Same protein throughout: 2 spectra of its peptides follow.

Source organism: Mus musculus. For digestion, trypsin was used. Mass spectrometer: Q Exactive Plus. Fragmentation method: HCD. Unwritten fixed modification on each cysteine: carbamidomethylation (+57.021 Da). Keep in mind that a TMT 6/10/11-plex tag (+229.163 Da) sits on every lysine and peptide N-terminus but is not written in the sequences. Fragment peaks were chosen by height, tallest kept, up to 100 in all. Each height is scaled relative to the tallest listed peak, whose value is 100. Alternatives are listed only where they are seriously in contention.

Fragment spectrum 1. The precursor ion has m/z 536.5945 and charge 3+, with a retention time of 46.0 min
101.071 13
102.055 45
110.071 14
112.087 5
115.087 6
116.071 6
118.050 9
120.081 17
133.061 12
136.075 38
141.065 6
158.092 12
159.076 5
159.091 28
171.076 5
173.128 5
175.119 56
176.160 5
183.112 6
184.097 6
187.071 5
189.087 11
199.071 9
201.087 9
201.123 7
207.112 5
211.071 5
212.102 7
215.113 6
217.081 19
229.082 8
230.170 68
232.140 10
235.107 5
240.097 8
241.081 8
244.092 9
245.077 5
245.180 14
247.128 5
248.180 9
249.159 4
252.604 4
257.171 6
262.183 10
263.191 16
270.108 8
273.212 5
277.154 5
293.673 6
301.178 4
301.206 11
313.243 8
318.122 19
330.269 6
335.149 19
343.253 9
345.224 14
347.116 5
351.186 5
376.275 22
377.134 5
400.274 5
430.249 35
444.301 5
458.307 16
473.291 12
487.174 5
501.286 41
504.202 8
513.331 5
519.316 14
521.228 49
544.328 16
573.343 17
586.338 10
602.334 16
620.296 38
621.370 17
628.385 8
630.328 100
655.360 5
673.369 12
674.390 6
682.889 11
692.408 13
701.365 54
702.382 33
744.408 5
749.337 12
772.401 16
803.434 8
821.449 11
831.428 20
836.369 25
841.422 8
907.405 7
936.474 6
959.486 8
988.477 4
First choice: AEAEAASEVWCR
P(correct): 99%
Peaks accounted for:
102.055  Imm-E
112.087  Imm-R-NH3
141.065  internal AS-H2O
158.092  y1-NH3
159.076  internal AS
159.091  Imm-W
175.119  y1
189.087  internal SE-CO
199.071  internal SE-H2O
201.087  internal EA
217.081  internal SE
230.170  cleaved tag
252.604  y3-NH3++
273.212  a1
301.206  b1
318.122  y2-NH3
335.149  y2
347.116  internal WC
430.249  b2
473.291  a3
501.286  b3
504.202  y3-NH3
521.228  y3
602.334  a4
620.296  y4
630.328  b4
673.369  a5
701.365  b5
744.408  a6
749.337  y5
772.401  b6
836.369  y6
841.422  b7-H2O
907.405  y7
988.477  b8

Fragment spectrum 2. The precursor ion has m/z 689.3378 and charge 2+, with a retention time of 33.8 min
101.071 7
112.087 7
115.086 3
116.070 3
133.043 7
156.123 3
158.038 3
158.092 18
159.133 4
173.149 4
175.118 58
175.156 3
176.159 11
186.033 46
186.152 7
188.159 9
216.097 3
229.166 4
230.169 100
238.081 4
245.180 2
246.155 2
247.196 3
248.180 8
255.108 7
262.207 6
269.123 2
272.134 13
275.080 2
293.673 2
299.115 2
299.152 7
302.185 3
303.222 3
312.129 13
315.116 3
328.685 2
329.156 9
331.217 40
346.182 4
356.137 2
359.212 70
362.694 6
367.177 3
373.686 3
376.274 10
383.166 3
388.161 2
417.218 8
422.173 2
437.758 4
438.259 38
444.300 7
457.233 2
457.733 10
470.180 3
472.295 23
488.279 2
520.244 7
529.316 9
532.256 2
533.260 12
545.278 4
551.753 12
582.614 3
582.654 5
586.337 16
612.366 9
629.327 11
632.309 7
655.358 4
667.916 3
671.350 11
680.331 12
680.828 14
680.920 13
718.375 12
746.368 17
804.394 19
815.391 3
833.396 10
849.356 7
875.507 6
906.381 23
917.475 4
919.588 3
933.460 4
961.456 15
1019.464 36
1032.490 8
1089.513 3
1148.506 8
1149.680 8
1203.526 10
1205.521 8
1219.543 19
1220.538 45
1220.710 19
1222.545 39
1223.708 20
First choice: ELGGCSQAGNR
P(correct): 99%
Peaks accounted for:
101.071  Imm-Q
112.087  Imm-R-NH3
133.043  Imm-C(cam)
158.092  y1-NH3
175.118  y1
230.169  cleaved tag
272.134  y2-NH3
275.080  internal GGC
329.156  y3-NH3
331.217  a1
346.182  y3
359.212  b1
388.161  y7-NH3++
417.218  y4
444.300  a2
472.295  b2
529.316  b3
545.278  y5
586.337  b4
632.309  y6
680.331  prec-H2O++
680.828  prec-NH3++
718.375  a5
746.368  b5
815.391  b6-H2O
833.396  b6
849.356  y8
906.381  y9
933.460  a7
961.456  b7
1019.464  y10
1032.490  b8
1089.513  b9

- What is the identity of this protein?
  Arf-GAP domain and FG repeat-containing protein 2 (Agfg2, Q80WC7).

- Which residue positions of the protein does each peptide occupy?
  AEAEAASEVWCR (20-31), ELGGCSQAGNR (35-45).

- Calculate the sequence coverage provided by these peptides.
  Covered: 23 of 479 residues = 5%.